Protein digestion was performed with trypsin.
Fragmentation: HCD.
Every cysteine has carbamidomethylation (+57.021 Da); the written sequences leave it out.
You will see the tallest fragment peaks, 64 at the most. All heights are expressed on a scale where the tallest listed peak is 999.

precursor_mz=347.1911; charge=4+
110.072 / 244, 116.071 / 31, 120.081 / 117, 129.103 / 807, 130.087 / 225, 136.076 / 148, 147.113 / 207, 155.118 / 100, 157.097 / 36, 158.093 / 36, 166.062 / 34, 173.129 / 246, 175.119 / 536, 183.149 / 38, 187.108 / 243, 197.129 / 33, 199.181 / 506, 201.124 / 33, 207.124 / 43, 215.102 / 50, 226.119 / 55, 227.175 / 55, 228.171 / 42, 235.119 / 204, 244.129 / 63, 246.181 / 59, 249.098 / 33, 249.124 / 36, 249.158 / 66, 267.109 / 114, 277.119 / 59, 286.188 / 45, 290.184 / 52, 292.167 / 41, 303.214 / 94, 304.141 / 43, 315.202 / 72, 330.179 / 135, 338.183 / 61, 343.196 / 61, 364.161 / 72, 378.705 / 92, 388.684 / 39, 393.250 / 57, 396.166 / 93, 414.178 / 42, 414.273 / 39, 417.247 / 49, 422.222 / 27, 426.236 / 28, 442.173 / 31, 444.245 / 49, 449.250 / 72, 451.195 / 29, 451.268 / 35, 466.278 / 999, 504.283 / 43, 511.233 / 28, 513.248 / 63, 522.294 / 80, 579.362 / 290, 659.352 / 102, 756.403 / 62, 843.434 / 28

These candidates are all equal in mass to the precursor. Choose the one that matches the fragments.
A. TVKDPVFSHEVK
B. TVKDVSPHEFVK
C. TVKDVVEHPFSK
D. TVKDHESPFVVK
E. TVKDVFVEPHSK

TVKDVSPHEFVK, candidate B. Looking at matched b and y ions, we get 4 for A, 13 for B, 5 for C, 5 for D and 5 for E.

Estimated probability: 99%
Fragment matches: 110.072 -> imm H, 120.081 -> imm F, 129.103 -> y1-H2O, 130.087 -> y1-NH3, 147.113 -> y1, 173.129 -> a2, 197.129 -> y3++, 201.124 -> b2, 228.171 -> y2-H2O, 246.181 -> y2, 330.179 -> y5++, 343.196 -> internal VKD, 364.161 -> internal PHE, 378.705 -> y6++, 393.250 -> y3, 396.166 -> internal HEF-H2O, 414.178 -> internal HEF, 422.222 -> y7++, 426.236 -> b4-H2O, 444.245 -> b4, 451.195 -> internal SPHE, 504.283 -> y4-H2O, 511.233 -> internal PHEF, 513.248 -> internal HEFV, 522.294 -> y4, 659.352 -> y5, 756.403 -> y6, 843.434 -> y7